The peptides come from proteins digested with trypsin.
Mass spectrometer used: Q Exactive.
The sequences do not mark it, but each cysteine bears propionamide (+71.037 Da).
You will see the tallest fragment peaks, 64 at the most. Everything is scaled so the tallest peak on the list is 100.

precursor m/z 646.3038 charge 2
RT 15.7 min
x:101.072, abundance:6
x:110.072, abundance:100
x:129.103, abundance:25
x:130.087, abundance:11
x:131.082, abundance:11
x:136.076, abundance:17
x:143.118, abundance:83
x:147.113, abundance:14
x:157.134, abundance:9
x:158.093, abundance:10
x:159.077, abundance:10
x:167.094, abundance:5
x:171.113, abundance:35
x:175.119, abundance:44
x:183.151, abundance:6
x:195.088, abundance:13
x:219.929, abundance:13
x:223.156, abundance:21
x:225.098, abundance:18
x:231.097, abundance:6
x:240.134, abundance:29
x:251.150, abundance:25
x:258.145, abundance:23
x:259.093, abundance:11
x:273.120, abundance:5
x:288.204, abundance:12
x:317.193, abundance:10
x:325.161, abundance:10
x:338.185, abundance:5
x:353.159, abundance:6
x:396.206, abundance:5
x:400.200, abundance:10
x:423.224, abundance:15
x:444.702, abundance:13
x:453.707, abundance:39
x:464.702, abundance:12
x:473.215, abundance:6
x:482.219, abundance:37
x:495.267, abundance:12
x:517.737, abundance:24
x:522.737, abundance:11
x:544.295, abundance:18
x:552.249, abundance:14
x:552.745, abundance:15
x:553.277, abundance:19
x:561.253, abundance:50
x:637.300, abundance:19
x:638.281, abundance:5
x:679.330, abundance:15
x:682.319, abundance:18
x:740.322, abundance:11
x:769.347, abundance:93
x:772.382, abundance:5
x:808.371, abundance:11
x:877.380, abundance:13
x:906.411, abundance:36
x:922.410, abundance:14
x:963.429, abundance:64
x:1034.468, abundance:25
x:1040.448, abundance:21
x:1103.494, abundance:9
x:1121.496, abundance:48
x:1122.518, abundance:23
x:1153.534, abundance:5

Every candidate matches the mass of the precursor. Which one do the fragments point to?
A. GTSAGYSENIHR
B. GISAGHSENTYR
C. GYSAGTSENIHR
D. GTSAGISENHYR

B: GISAGHSENTYR. Counting the matched b and y ions gives 2 for A, 15 for B, 1 for C and 3 for D.

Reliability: 99%
Peak identities: 110.072 is Imm-H | 131.082 is internal SA-CO | 136.076 is Imm-Y | 143.118 is a2 | 158.093 is y1-NH3 | 159.077 is internal SA | 167.094 is internal GH-CO | 171.113 is b2 | 175.119 is y1 | 195.088 is internal GH | 225.098 is internal HS | 240.134 is b3-H2O | 258.145 is b3 | 338.185 is y2 | 353.159 is internal SAGH | 444.702 is y7-H2O(2+) | 453.707 is y7(2+) | 473.215 is y8-H2O(2+) | 482.219 is y8(2+) | 517.737 is y9(2+) | 552.249 is y10-H2O(2+) | 552.745 is y10-NH3(2+) | 553.277 is y4 | 561.253 is y10(2+) | 637.300 is precursor-H2O(2+) | 682.319 is y5 | 769.347 is y6 | 906.411 is y7 | 963.429 is y8 | 1034.468 is y9 | 1103.494 is y10-H2O | 1121.496 is y10